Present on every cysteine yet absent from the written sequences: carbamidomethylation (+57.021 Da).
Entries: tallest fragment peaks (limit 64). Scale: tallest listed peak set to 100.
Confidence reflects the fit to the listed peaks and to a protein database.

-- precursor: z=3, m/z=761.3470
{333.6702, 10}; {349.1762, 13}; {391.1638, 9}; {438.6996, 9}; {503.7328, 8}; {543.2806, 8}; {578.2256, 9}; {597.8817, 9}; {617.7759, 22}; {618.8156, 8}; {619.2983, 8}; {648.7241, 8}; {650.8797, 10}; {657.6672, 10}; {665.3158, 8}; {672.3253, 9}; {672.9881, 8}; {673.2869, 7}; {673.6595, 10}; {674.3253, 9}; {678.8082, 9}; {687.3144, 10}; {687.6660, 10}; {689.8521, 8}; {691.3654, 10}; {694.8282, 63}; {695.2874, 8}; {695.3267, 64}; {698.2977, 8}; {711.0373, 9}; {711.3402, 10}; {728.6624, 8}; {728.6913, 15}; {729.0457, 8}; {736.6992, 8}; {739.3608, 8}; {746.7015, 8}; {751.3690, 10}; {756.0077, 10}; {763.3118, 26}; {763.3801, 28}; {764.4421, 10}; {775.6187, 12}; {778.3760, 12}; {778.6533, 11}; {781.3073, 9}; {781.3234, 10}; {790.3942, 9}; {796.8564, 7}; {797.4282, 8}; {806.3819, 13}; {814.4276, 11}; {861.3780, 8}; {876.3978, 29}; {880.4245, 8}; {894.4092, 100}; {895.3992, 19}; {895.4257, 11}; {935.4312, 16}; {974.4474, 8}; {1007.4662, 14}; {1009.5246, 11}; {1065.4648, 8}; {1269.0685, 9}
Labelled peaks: 349.18 y3 +SDK, 691.37 y6 +TQL, 806.38 y7 +D, 935.43 y8 +E, 694.83 y12²⁺, 751.37 y13²⁺ +L, 781.32 b6, 391.16 b6²⁺, 894.41 b7 +L, 617.78 b10²⁺ +PQD, 674.33 b11²⁺ +L, 763.31 b6-H2O, 876.40 b7-H2O, 438.70 b7-H2O²⁺, 974.45 b8-NH3, 665.32 b11-H2O²⁺, 689.85 b12-H3PO4²⁺, 728.69 prec-H3PO4³⁺, 698.30 int(PQDLED), 695.33 y12²⁺ M+1
Shortlist:
1. RS[Phospho]QELSLPQDLEDTQLSDK (confidence 85%)
Mods: phosphorylation on S2 | Theoretical neutral mass: 2281.0475 Da | Precursor mass error: -12.4 ppm | Source protein: Caspase recruitment domain-containing protein 9 (CARD9, Q9H257) | Residues: 434-452 | Organism: Homo sapiens | Observed mass: 2281.019 Da | Residues whose order the peaks leave open: R1-S6, P8-D10, T14-L16, S17-K19

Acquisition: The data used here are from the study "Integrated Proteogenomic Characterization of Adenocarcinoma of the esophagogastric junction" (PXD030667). The sample was sourced from Homo sapiens. Proteolytic enzyme: trypsin. The mass spectrometer used for acquisition was autoflex.